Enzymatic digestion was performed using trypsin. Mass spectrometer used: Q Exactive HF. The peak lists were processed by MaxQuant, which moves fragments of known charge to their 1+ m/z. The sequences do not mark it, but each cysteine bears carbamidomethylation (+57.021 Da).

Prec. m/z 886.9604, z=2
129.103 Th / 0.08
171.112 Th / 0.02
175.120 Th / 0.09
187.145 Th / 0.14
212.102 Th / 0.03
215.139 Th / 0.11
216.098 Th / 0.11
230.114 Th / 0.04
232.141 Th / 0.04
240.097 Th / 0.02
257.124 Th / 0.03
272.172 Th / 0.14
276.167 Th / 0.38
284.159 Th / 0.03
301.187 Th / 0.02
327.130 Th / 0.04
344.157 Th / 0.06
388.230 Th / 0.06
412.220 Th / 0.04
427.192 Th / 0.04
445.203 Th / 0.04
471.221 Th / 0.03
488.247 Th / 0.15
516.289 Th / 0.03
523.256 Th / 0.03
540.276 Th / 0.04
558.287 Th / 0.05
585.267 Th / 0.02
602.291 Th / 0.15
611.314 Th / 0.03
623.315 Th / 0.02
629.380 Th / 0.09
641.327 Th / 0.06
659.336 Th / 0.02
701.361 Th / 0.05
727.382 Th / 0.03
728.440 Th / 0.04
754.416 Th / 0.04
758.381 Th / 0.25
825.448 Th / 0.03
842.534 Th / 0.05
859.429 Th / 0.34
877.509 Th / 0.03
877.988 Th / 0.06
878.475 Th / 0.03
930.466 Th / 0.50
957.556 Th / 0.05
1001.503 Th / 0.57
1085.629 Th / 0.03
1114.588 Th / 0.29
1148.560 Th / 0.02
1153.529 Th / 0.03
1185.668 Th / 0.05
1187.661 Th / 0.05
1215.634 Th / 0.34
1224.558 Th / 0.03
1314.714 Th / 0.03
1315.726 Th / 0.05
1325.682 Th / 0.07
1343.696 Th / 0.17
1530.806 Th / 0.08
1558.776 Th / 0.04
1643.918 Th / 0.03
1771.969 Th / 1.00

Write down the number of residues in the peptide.
17 residues in total.

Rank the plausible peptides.
TLSQQTLAATGVNPDTR
Assignment confidence: 0.99
Could also be: -

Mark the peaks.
{"y1": 175.120, "y2": 276.167, "y4": 488.247, "y5": 602.291, "y6": 701.361, "y7": 758.381, "y8": 859.429, "y9": 930.466, "y10": 1001.503, "y11": 1114.588, "y12": 1215.634, "y13": 1343.696, "y15": 1558.776, "b2": 215.139, "b5": 558.287, "b6": 659.336, "y4-NH3": 471.221, "y5-NH3": 585.267, "y13-H2O": 1325.682, "b3-H2O": 284.159, "b4-H2O": 412.220, "b5-H2O": 540.276, "b6-H2O": 641.327, "b7-H2O": 754.416, "b8-H2O": 825.448, "a2": 187.145, "internal NP": 212.102, "internal SQ": 216.098, "internal QT": 230.114, "internal QQ": 257.124, "internal NPD": 327.130, "internal SQQ": 344.157, "internal SQQT": 445.203}

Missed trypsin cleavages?
No missed cleavages.

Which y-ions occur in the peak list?
y1, y2, y4, y5, y6, y7, y8, y9, y10, y11, y12, y13 and y15.